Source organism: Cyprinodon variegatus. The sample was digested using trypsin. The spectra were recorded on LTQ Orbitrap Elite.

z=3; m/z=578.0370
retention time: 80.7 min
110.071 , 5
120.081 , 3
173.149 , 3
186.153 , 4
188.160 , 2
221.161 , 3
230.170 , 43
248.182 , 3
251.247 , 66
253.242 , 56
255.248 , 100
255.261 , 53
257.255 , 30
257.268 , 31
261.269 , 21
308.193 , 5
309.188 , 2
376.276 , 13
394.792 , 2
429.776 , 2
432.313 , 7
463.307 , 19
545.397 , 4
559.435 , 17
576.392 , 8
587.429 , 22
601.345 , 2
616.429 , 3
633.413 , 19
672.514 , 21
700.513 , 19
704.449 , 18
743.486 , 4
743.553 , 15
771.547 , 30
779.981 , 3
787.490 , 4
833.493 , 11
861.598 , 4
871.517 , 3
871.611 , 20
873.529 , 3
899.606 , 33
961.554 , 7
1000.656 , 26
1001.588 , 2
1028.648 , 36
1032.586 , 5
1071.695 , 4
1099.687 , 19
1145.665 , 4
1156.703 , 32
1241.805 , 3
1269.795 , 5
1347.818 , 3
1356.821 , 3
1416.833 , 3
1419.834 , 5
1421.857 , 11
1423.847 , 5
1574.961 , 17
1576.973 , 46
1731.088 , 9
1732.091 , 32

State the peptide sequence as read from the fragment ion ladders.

The precursor's neutral mass is 1731.089 Da, given m/z 578.0370 and charge 3+.

We read the y series from the C-terminus, starting from water plus a proton (19.018):
y1 376.276: +357.258 = K(+229.16)
y2 463.307: +87.031 = S
y3 576.392: +113.085 = L/I
y4 633.413: +57.021 = G
y5 704.449: +71.036 = A
y6 833.493: +129.044 = E
y7 961.554: +128.061 = Q
y8 1032.586: +71.032 = A
y9 1145.665: +113.079 = L/I
Difference between MH+ and the last y ion: 586.43 = K(+229.16) with the terminal +229.16

b series (read from the N-terminus; start 1.007, a proton):
b1 587.429: +586.422 = K(+229.16) with the terminal +229.16
b2 700.513: +113.084 = L/I
b3 771.547: +71.034 = A
b4 899.606: +128.059 = Q
b5 1028.648: +129.042 = E
b6 1099.687: +71.039 = A
b7 1156.703: +57.016 = G
b8 1269.795: +113.092 = L/I
b9 1356.821: +87.026 = S
Spacing between the final b ion and MH+ minus water: 357.26 = K(+229.16)

This spectrum was matched to (tmt)-K(tmt)LAQEAGLSK(tmt), which has a computed mass of 1731.086 Da. Note that the steps do not separate L from I.

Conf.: very high, 99%
Peak labels:
ion	m/z
y1	376.276
y2	463.307
y3	576.392
y4	633.413
y5	704.449
y6	833.493
y7	961.554
y8	1032.586
y9	1145.665
b1	587.429
b2	700.513
b3	771.547
b4	899.606
b5	1028.648
b6	1099.687
b7	1156.703
b8	1269.795
b9	1356.821
a1	559.435
a2	672.514
a3	743.553
a4	871.611
a5	1000.656
a6	1071.695
a8	1241.805
p	1732.091
intact tag	230.170